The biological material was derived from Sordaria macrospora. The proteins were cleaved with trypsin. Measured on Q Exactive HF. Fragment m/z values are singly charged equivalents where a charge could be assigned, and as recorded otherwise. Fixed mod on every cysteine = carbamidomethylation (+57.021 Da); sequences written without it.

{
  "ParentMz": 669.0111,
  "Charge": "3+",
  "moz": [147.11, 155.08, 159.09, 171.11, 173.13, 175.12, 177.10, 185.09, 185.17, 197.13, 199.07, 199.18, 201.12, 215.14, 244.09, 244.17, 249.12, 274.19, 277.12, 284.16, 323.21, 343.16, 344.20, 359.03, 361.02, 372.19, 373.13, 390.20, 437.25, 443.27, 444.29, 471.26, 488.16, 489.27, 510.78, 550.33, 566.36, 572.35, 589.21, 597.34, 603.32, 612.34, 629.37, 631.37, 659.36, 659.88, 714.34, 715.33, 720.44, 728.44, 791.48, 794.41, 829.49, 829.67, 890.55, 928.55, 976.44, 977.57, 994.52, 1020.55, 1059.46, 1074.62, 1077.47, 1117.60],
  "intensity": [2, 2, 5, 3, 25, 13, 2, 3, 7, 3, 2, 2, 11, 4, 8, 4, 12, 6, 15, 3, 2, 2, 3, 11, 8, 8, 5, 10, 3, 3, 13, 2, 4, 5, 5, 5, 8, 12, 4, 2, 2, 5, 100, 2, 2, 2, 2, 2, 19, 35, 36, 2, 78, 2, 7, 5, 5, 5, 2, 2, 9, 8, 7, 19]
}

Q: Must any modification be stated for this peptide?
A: No reportable modification.

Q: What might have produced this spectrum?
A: EFLVNEEDTVTVGQGIVR [very high, 99%]

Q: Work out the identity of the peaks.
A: 171.11 (int. GI) | 173.13 (int. TV-28) | 175.12 (y1) | 201.12 (int. TV) | 244.09 (int. NE) | 249.12 (a2) | 274.19 (y2) | 277.12 (b2) | 343.16 (int. VNE) | 372.19 (b3-18) | 373.13 (int. NEE) | 390.20 (b3) | 444.29 (y4) | 471.26 (b4-18) | 489.27 (b4) | 572.35 (y5) | 629.37 (y6) | 714.34 (b6-18) | 715.33 (b6-17) | 728.44 (y7) | 829.49 (y8) | 928.55 (y9) | 976.44 (b8) | 1059.46 (b9-18) | 1077.47 (b9)

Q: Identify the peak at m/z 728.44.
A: That's y7 at m/z 728.44, in other words the last 7 residues (VGQGIVR), charge 1+.